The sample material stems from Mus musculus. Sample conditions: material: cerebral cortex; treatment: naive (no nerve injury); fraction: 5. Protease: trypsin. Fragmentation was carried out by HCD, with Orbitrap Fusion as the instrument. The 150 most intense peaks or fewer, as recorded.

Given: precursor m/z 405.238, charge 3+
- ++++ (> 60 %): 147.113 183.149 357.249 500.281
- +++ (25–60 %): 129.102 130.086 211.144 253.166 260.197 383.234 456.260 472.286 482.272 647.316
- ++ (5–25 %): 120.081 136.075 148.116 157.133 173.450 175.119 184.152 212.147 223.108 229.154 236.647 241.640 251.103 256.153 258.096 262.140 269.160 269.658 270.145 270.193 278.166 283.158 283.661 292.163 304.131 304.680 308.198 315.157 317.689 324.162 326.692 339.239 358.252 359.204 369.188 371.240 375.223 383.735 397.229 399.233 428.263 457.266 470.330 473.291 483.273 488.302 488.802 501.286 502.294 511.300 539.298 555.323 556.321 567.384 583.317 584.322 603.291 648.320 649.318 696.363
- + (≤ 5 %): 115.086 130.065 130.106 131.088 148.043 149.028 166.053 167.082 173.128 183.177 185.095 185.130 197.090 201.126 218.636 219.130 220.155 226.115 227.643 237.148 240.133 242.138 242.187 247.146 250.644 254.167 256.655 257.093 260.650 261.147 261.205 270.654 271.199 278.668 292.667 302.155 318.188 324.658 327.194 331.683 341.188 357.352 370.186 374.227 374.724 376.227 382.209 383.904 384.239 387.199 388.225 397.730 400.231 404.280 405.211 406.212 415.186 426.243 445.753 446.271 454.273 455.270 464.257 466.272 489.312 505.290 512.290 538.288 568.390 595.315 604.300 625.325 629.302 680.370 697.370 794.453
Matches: {"LRETM(+15.99)PLPLK": "99%"}
Chemical formula: C54H96N14O15S | Cleavages seen: 8 of 9 | Taxon: Mus musculus | Order not shown by the fragments: L1-R2
Matched peaks: 129.102 y1-H2O | 130.086 y1-NH3 | 130.106 y1-H2O iso1 | 131.088 y1-NH3 iso1 | 147.113 y1 | 148.116 y1 iso1 | 241.640 b4-H2O^2 | 242.138 b4-H2O^2 iso1 | 242.187 y2-H2O | 250.644 b4^2 | 253.166 b2-NH3 | 254.167 b2-NH3 iso1 | 260.197 y2 | 270.193 b2 | 271.199 b2 iso1 | 308.198 internal-PLP | 315.157 b5-H2O^2 | 324.162 b5^2 | 339.239 y3-H2O | 357.249 y3 | 358.252 y3 iso1 | 369.188 internal-RET-H2O | 371.240 a3 | 382.209 b3-NH3 | 383.904 precursor-CH4SO^3 | 387.199 internal-RET | 399.233 b3 | 470.330 y4 | 472.286 a4 | 473.291 a4 iso1 | 482.272 b4-H2O | 483.273 b4-H2O iso1 | 500.281 b4 | 501.286 b4 iso1 | 502.294 b4 iso2 | 567.384 y5 | 568.390 y5 iso1 | 583.317 b5-CH4SO | 584.322 b5-CH4SO iso1 | 629.302 b5-H2O | 647.316 b5 | 648.320 b5 iso1 | 649.318 b5 iso2 | 680.370 b6-CH4SO